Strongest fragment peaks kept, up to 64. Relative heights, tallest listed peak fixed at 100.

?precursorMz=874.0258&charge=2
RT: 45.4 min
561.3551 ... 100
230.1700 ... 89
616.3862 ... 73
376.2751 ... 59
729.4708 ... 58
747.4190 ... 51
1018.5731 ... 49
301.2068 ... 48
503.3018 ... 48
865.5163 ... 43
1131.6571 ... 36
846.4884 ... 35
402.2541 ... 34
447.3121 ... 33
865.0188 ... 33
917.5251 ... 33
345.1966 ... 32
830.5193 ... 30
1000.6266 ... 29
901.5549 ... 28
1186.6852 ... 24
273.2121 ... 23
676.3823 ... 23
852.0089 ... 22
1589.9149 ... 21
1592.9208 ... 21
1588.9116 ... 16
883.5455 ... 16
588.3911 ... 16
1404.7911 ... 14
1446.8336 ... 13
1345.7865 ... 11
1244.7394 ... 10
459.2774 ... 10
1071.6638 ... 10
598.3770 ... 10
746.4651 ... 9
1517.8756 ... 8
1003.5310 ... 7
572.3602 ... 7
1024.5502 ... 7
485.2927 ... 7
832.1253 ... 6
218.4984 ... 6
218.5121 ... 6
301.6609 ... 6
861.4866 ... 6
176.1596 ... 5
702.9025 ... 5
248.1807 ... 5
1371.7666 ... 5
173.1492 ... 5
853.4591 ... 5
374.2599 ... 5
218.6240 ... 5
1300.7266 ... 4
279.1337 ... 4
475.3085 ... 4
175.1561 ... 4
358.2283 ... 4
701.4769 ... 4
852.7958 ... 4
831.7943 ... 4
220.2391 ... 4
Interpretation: (tmt)-ATTILTAVADNAK(tmt) [99%]
Molecular formula: C71[13C]8H137N17[15N]2O24
Calculated mass: 1746.0293 Da
Matched intensity: 81%
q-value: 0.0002
Neutral mass: 1746.037 Da
Peak labels:
230.1700,intact tag
273.2121,a1
301.2068,b1
374.2599,a2
376.2751,y1
402.2541,b2
447.3121,y2
475.3085,a3
485.2927,b3-H2O
503.3018,b3
561.3551,y3
588.3911,a4
598.3770,b4-H2O
616.3862,b4
676.3823,y4
701.4769,a5
729.4708,b5
747.4190,y5
830.5193,b6
846.4884,y6
865.0188,precursor-H2O^2
865.5163,precursor-H2O^2 M+1
883.5455,b7-H2O
901.5549,b7
917.5251,y7
1000.6266,b8
1018.5731,y8
1071.6638,b9
1131.6571,y9
1186.6852,b10
1244.7394,y10
1300.7266,b11
1345.7865,y11
1371.7666,b12
1446.8336,y12
Further peaks fit a co-eluting peptide: (tmt)-DPLGLYDEAVAK(tmt) (2+, m/z 875.00): y5 746.4651, y6 861.4866, b7 1003.5310, y7 1024.5502, y11 1404.7911

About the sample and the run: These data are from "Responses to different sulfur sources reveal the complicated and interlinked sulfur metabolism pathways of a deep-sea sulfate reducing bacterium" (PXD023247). Source organism: Oceanidesulfovibrio marinus. Cleavage enzyme: trypsin. Note that the data were acquired on Q Exactive Plus with HCD fragmentation.